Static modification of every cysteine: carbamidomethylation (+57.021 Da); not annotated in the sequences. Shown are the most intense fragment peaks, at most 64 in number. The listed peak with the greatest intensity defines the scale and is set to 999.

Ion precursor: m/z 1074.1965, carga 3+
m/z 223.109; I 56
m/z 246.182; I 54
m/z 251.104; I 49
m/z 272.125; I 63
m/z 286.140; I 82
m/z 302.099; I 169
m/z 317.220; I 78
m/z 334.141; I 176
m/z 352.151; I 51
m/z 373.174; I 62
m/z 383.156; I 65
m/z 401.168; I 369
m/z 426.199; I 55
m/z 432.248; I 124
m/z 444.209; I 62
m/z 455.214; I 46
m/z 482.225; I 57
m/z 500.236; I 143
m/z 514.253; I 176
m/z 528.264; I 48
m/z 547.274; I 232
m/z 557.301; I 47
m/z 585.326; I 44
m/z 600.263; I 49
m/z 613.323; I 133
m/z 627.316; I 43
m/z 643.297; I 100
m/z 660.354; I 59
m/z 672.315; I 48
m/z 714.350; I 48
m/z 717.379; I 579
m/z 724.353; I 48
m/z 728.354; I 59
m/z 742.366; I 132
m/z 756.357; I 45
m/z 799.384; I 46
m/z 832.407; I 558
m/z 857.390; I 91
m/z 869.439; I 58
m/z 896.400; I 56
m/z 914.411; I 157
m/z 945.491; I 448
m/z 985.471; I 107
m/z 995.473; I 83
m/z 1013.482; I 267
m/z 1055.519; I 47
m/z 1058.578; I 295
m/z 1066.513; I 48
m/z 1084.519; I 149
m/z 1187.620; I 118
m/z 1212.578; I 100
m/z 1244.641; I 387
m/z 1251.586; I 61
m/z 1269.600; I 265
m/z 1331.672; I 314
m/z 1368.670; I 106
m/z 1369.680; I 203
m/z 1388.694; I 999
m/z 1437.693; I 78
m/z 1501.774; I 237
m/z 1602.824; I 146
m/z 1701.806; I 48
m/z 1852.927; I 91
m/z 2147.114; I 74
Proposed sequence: VDGEVLEDGVAQGVSYTIGSGELLDGIDDAVK
Posterior probability: 99%
Alternative assignments: -
Modifications: none; Chemical formula: C138H222N34O54; Precursor error: +0.2 ppm; Bond coverage: 27 of 31; Protein: Trigger factor (tig, A0ABY3ZBJ6); Protein positions: 173-204
Identified fragments:
m/z 223.109; I 56; id internal SY-CO
m/z 246.182; I 54; id y2
m/z 251.104; I 49; id internal SY
m/z 272.125; I 63; id b3
m/z 286.140; I 82; id internal GEV
m/z 302.099; I 169; id internal DGE
m/z 317.220; I 78; id y3
m/z 334.141; I 176; id internal SYT-H2O
m/z 352.151; I 51; id internal SYT
m/z 373.174; I 62; id a4
m/z 383.156; I 65; id b4-H2O
m/z 401.168; I 369; id b4
m/z 426.199; I 55; id ?
m/z 432.248; I 124; id y4
m/z 444.209; I 62; id ?
m/z 455.214; I 46; id ?
m/z 482.225; I 57; id b5-H2O
m/z 500.236; I 143; id b5
m/z 514.253; I 176; id ?
m/z 528.264; I 48; id ?
m/z 547.274; I 232; id y5
m/z 557.301; I 47; id ?
m/z 585.326; I 44; id a6
m/z 600.263; I 49; id ?
m/z 613.323; I 133; id b6
m/z 627.316; I 43; id ?
m/z 643.297; I 100; id ?
m/z 660.354; I 59; id y6
m/z 672.315; I 48; id ?
m/z 714.350; I 48; id ?
m/z 717.379; I 579; id y7
m/z 724.353; I 48; id b7-H2O
m/z 728.354; I 59; id ?
m/z 742.366; I 132; id b7
m/z 756.357; I 45; id ?
m/z 799.384; I 46; id ?
m/z 832.407; I 558; id y8
m/z 857.390; I 91; id b8
m/z 869.439; I 58; id ?
m/z 896.400; I 56; id b9-H2O
m/z 914.411; I 157; id b9
m/z 945.491; I 448; id y9
m/z 985.471; I 107; id ?
m/z 995.473; I 83; id b10-H2O
m/z 1013.482; I 267; id b10
m/z 1055.519; I 47; id ?
m/z 1058.578; I 295; id y10
m/z 1066.513; I 48; id b11-H2O
m/z 1084.519; I 149; id b11
m/z 1187.620; I 118; id y11
m/z 1212.578; I 100; id b12
m/z 1244.641; I 387; id y12
m/z 1251.586; I 61; id b13-H2O
m/z 1269.600; I 265; id b13
m/z 1331.672; I 314; id y13
m/z 1368.670; I 106; id b14
m/z 1369.680; I 203; id ?
m/z 1388.694; I 999; id y14
m/z 1437.693; I 78; id b15-H2O
m/z 1501.774; I 237; id y15
m/z 1602.824; I 146; id y16
m/z 1701.806; I 48; id b17-H2O
m/z 1852.927; I 91; id y18
m/z 2147.114; I 74; id ?

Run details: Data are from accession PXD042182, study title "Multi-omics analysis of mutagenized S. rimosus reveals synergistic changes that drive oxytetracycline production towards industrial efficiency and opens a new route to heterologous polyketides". Taxon: Streptomyces rimosus subsp. rimosus. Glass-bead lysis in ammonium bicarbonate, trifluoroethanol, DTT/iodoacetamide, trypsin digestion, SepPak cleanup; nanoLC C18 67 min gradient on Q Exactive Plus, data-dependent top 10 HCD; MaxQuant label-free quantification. Experimental condition: material: cells. The proteins had been digested by trypsin. These are deconvoluted peaks, so an ion of higher charge, the precursor included, can appear at its 1+ m/z.